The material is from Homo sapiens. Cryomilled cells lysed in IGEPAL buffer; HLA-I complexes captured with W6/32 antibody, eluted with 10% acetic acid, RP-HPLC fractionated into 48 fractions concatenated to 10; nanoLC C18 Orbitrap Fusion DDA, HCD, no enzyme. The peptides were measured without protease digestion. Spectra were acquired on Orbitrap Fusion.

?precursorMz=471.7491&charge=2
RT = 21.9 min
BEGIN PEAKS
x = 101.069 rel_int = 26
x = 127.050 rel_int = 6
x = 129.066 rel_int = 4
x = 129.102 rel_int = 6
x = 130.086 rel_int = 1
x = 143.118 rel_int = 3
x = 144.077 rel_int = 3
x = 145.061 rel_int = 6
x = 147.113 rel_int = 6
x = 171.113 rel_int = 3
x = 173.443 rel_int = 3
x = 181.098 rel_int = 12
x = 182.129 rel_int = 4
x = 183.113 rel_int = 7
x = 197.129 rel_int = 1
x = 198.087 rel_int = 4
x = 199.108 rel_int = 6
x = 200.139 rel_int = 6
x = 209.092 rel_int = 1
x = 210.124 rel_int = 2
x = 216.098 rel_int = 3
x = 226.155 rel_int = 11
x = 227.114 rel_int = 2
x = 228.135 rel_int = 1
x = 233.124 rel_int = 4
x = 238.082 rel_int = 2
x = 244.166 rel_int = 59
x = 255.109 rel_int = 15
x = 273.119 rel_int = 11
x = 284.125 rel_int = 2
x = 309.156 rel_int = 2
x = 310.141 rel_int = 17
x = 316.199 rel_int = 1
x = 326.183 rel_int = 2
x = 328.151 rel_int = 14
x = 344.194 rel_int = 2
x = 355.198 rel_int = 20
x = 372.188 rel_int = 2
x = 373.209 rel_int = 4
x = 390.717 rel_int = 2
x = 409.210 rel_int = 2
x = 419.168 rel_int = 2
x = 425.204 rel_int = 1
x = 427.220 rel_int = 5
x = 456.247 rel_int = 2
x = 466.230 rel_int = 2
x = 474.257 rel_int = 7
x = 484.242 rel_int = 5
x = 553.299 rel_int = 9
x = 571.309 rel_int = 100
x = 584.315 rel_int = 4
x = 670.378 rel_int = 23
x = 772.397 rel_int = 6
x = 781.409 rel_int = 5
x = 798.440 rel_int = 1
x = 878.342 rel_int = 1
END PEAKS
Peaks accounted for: y1 at 147.113, y2 at 244.166, y3 at 373.209, y4 at 474.257, y5 at 571.309, y6 at 670.378, y7 at 798.440, b2 at 145.061, b3 at 273.119, b4 at 372.188, y1-H2O at 129.102, y1-NH3 at 130.086, y2-H2O at 226.155, y3-H2O at 355.198, y4-H2O at 456.247, y5-H2O at 553.299, y7-NH3 at 781.409, y7-H2O²⁺ at 390.717, b2-H2O at 127.050, b3-H2O at 255.109, a4 at 344.194, internal PT-CO at 171.113, internal PT-H2O at 181.098, internal VP at 197.129, internal SQ-H2O at 198.087, internal PT at 199.108, internal QV-CO at 200.139, internal SQ at 216.098, internal QV at 228.135, internal PTE-H2O at 310.141, internal PTE at 328.151, internal PTEP at 425.204, internal VPTE at 427.220
Top hit: GSQVPTEPK, 99%
PTMs: none
Chemical formula: C40H67N11O15
Calculated mass: 941.4818 Da
Mass error: +1.9 ppm
Share of listed intensity explained: 81%
Bond coverage: 7 of 8
From protein: Syndecan-4 (SDC4, P31431)
Position in protein: 96-104
Protein's organism: Homo sapiens
Neutral mass: 941.484 Da
Residues whose order the peaks leave open: G1-S2